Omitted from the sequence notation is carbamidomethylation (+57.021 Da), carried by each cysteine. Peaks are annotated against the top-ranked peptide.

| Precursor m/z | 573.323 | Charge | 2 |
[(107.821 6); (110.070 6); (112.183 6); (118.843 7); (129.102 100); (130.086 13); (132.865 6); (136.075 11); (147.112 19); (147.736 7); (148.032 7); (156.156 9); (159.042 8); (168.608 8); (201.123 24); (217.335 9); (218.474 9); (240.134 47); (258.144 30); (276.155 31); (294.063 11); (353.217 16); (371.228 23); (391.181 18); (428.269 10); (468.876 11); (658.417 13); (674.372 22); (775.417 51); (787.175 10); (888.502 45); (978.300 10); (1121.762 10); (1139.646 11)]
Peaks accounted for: {"y1": 147.11, "y2": 276.16, "y3": 391.18, "y6": 674.37, "y7": 775.42, "y8": 888.50, "b2": 258.14, "b3": 371.23, "y1-H2O": 129.10, "y1-NH3": 130.09, "b2-H2O": 240.13, "b3-H2O": 353.22}
Best match: EKLTGIIDEK, 99%
PTMs: none; Monoisotopic mass: 1144.6340 Da; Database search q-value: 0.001; Protein: Abortive infection protein (Fjoh_4783, A5FAI8); Protein positions: 297-306; Taxon: Flavobacterium johnsoniae; Order not shown by the fragments: E1-K2, G5-I7

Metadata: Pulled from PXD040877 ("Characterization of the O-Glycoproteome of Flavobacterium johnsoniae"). Source species: Flavobacterium johnsoniae UW101. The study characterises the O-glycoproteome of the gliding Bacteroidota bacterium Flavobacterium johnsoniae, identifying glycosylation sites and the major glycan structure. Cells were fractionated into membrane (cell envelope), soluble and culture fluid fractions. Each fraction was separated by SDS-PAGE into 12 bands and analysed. Sample conditions: strain: UW101; extract: SDS-PAGE gel bands, trypsin digest. The peptides come from proteins digested with trypsin. Acquired on Orbitrap Fusion Lumos.